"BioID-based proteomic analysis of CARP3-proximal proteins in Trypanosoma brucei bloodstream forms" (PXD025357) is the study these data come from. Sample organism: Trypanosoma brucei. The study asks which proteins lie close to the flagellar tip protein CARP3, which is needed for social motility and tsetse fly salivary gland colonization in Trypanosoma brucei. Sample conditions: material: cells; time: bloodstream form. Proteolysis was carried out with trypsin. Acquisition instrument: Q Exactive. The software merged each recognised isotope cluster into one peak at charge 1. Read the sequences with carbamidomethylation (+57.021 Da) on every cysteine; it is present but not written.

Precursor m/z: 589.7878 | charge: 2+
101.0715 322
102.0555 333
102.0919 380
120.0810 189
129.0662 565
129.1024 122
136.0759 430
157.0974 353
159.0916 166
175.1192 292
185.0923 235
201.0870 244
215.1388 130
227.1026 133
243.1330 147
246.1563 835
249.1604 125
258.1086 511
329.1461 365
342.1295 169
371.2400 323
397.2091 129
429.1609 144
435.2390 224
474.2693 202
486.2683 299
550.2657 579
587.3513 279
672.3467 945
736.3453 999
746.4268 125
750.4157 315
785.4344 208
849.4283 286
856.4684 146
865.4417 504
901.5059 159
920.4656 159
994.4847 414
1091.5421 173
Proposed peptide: SPEDYILDAR
Match probability: 99%
Mods: none | Elemental formula: C51H79N13O19 | Intensity explained: 37% | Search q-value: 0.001 | Measured neutral mass: 1177.561 Da | Termini: one end was not made by the enzyme | Order not shown by the fragments: L7-D8
Ions assigned: y(2) (246.16); y(7) (865.44); immonium Y (136.08); y(8) (994.48); a(2) (157.10); immonium E (102.06); y(6) (750.42); y(1) (175.12); y(5) (587.35); b(2) (185.09); y(4) (474.27); y(9) (1091.54); internal PED (342.13); b(4) (429.16)